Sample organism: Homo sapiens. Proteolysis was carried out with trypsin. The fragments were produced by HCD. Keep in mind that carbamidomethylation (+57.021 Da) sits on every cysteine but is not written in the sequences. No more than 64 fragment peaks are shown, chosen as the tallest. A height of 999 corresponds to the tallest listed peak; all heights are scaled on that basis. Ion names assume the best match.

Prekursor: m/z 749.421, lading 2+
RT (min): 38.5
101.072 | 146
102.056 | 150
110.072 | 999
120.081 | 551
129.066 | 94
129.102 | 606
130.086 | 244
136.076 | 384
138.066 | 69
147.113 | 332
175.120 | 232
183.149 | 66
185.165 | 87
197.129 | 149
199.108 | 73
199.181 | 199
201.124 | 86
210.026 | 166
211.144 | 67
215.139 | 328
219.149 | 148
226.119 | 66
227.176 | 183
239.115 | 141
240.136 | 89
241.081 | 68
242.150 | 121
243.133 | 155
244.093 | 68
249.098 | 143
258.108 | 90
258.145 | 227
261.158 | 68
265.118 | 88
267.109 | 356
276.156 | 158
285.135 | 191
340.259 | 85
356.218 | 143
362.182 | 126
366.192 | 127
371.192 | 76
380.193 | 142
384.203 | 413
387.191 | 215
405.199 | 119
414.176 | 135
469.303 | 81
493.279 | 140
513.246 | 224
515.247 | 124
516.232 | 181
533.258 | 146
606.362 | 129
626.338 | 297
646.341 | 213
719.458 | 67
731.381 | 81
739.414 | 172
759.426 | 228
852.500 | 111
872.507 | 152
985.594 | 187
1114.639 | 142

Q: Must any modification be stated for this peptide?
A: No.

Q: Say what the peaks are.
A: 147.113 (y1), 276.156 (y2), 405.199 (y3), 533.258 (y4), 646.341 (y5), 759.426 (y6), 872.507 (y7), 985.594 (y8), 1114.639 (y9), 384.203 (b3), 513.246 (b4), 739.414 (b6), 852.500 (b7), 129.102 (y1-H2O), 130.086 (y1-NH3), 258.145 (y2-H2O), 387.191 (y3-H2O), 515.247 (y4-H2O), 516.232 (y4-NH3), 366.192 (b3-H2O), 219.149 (a2), 199.181 (internal LI-CO), 215.139 (internal EL-CO), 227.176 (internal LI), 239.115 (internal HE-CO), 242.150 (internal LQ), 243.133 (internal EL), 249.098 (internal HE-H2O), 258.108 (internal QE), 267.109 (internal HE), 285.135 (internal FH), 340.259 (internal LIL), 356.218 (internal ELI), 362.182 (internal HEL-H2O), 371.192 (internal LQE), 380.193 (internal HEL), 414.176 (internal FHE), 469.303 (internal ELIL), 493.279 (internal HELI), 101.072 (Q immonium), 102.056 (E immonium), 110.072 (H immonium), 120.081 (F immonium)

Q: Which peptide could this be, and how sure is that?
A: VFHELILLQEEK, probability 0.99

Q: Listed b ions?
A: b3, b4, b6 and b7.

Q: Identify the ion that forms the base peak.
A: The peak at m/z 110.072 is H immonium: the immonium ion of histidine.

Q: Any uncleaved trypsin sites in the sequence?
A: Zero.